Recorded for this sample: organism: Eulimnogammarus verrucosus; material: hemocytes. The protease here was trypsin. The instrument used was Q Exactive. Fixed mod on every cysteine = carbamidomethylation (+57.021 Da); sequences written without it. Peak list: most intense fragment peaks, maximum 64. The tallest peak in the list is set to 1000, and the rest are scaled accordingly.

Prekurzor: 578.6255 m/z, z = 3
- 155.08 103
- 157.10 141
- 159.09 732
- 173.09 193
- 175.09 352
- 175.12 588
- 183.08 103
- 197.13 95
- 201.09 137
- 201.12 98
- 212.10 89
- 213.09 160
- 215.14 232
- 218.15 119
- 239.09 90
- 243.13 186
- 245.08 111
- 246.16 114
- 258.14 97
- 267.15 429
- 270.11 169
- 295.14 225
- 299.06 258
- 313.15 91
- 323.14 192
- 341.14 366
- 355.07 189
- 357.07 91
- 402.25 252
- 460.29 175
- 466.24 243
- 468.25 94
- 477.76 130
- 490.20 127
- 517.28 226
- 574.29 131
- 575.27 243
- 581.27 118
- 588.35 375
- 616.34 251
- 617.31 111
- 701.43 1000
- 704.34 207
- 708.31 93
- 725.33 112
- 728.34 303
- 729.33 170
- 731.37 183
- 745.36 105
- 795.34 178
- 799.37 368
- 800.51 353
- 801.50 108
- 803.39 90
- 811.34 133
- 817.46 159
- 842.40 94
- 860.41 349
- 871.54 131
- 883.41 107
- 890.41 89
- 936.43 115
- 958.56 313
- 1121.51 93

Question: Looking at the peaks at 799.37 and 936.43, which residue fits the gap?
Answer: The gap equals 137.06 and corresponds to histidine (H), which has a residue mass of 137.06.

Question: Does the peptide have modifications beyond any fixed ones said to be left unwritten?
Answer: No, nothing to report.

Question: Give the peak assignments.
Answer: {"y1 +R": 175.12, "y3 +QY": 466.24, "y4 +D": 581.27, "y5 +F": 728.34, "y6 +A": 799.37, "y7 +H": 936.43, "y9 +AN": 1121.51, "y13 2+": 803.39, "b8 2+": 468.25}

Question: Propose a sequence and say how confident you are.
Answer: KLELEANHAFDQYR, probability 99%

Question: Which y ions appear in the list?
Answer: y1, y3, y4, y5, y6, y7, y9 and y13.

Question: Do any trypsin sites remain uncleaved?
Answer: 1 (after K1).